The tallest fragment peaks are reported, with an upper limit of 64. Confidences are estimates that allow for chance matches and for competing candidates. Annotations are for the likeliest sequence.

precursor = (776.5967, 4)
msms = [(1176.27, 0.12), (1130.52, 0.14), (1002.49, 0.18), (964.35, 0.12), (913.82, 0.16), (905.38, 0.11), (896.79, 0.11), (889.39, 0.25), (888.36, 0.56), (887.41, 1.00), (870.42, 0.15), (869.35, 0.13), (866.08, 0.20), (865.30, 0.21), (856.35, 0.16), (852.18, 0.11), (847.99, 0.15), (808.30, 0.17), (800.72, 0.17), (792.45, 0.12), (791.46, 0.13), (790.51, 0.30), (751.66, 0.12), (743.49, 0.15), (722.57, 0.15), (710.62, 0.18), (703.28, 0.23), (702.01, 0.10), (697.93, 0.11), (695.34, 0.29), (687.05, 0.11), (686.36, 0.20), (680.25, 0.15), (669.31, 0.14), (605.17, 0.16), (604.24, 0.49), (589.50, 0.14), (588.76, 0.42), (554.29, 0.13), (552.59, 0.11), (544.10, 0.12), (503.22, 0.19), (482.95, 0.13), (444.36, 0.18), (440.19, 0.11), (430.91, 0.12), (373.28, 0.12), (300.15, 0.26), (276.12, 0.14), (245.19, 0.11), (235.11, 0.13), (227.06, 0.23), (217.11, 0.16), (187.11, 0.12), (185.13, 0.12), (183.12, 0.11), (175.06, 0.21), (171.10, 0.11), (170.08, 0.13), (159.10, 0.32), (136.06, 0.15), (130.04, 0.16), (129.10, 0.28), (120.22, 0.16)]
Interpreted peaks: no assignments
Peptide candidates: no confident match
Precursor neutral mass: 3102.358 Da

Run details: The sample was obtained from Mus musculus. The sample: material: spinal cord lysate; extract: SDS-PAGE gel slice, in-gel trypsin digest. MS used: Orbitrap Fusion Lumos. Fragment masses are of low resolution, good to about 0.5 m/z.